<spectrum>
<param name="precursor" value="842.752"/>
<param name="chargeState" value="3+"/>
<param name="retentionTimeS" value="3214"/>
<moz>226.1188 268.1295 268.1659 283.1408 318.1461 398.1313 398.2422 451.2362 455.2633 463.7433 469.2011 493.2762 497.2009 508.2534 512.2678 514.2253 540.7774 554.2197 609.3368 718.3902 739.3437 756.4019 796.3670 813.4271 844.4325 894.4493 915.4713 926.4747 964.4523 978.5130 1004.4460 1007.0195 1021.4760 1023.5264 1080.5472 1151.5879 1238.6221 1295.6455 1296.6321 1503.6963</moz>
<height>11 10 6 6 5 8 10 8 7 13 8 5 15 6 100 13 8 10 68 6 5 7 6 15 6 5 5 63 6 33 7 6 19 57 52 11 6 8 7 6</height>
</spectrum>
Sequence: GADGNVGPAGPAGP(ox)LGAAGPP(ox)GFPGGPGPK
Assignment confidence: long shot, 35%
Could also be: none close
Measured neutral mass: 2525.234 Da
Annotation: [(226.12, "int. GPA"), (268.13, "int. GPP(ox)"), (283.14, "int. GPAG"), (318.15, "int. P(ox)GF"), (398.13, "b5-NH3+"), (398.24, "y4+"), (455.26, "y5+"), (463.74, "y10++"), (497.20, "b6-NH3+"), (512.27, "y11++"), (514.23, "b6+"), (540.78, "y12++"), (554.22, "b7-NH3+"), (609.34, "y7+"), (739.34, "b9+"), (756.40, "y8+"), (796.37, "b10+"), (813.43, "y9+"), (894.45, "y21++"), (926.47, "y10+"), (964.45, "b12+"), (978.51, "y23++"), (1004.45, "b13-NH3+"), (1007.02, "y24++"), (1021.48, "b13+"), (1023.53, "y11+"), (1080.55, "y12+"), (1151.59, "y13+"), (1503.70, "b19+")]

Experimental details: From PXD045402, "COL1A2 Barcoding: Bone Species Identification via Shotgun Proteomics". The study develops a collagen (COL1A2) protein barcoding method that identifies the species of fragmentary bones by shotgun proteomics and sequence database searches. Bone samples from 30 vertebrate species, from mammals to fish, were analysed. Experimental condition: material: bone; organism: Xiphias gladius (swordfish); extract: EDTA-decalcified, heat-gelatinized collagen, trypsin digest. Proteins were proteolysed with trypsin. Fragmentation was carried out by HCD, with Q Exactive as the instrument.